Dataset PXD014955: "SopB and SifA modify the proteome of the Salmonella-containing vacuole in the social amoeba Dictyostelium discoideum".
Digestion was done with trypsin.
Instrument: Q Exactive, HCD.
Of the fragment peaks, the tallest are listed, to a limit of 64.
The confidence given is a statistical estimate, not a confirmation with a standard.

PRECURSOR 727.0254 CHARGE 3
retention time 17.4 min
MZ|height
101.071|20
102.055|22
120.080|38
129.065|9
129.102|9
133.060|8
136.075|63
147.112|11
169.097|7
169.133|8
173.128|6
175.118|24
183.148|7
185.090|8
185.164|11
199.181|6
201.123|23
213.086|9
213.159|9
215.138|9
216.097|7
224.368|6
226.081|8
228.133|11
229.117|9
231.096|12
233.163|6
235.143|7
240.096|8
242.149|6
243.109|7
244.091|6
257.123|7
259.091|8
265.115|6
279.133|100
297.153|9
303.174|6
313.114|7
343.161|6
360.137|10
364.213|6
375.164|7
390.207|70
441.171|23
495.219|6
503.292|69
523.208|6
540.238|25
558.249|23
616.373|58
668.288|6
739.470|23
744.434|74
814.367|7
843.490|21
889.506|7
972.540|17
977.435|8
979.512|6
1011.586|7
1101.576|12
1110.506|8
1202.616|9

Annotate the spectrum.
y1 +R = 175.12, y2 +Q = 303.17, y3 +S = 390.21, y4 +L = 503.29, y5 +I = 616.37, y6 +Q = 744.43, y7 +V = 843.49, y8 +E = 972.54, y9 +E = 1101.58, y10 +T = 1202.62, b5 = 558.25, b7 +QQ = 814.37, b8 +Y = 977.44, y6-17^2 = 364.21, b3-18 = 313.11, b4-18 = 441.17, b5-18 = 540.24, b6-18 = 668.29, a1 = 102.06, int LS-28 = 173.13, int LS = 201.12, int TE-18 = 213.09, int SQ = 216.10, int QV = 228.13, int EV = 229.12, int TE = 231.10, int QI = 242.15, int NQ = 243.11, int QQ = 257.12, int EE = 259.09, int YT = 265.12, int TEE = 360.14, Imm-Q = 101.07, Imm-Y = 136.08

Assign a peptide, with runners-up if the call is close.
ESNQVQQYTEEVQILSQR (0.98)

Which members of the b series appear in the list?
b5, b7 and b8.

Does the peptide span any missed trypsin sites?
None present.

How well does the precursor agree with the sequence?
The theoretical value, m/z 727.0257, yields a relative error of -0.4 ppm.